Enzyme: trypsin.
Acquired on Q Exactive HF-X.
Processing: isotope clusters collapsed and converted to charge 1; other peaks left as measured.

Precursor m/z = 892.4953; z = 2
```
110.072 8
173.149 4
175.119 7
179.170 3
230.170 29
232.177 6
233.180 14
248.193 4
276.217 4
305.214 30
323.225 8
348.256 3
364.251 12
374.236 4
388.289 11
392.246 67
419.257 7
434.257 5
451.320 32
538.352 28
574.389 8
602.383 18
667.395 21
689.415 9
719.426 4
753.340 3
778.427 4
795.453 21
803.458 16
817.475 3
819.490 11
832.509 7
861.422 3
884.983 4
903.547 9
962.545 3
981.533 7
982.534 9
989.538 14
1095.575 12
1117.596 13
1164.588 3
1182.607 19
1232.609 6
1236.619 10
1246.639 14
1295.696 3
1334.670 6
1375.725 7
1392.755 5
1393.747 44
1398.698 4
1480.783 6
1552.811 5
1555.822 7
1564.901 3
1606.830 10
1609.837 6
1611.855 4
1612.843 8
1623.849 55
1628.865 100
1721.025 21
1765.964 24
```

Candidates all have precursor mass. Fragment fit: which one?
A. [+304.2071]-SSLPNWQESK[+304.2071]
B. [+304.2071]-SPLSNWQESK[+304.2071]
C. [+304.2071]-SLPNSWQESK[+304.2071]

Chosen: B ([+304.2071]-SPLSNWQESK[+304.2071]).

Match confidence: near certain, 99%
Ion assignments:
451.320 y1
538.352 y2
667.395 y3
795.453 y4
981.533 y5
1095.575 y6
1182.607 y7
1295.696 y8
1392.755 y9
392.246 b1
602.383 b3
689.415 b4
803.458 b5
989.538 b6
1117.596 b7
1246.639 b8
778.427 y4-NH3
1164.588 y7-H2O
1375.725 y9-NH3
364.251 a1
574.389 a3
305.214 cleaved tag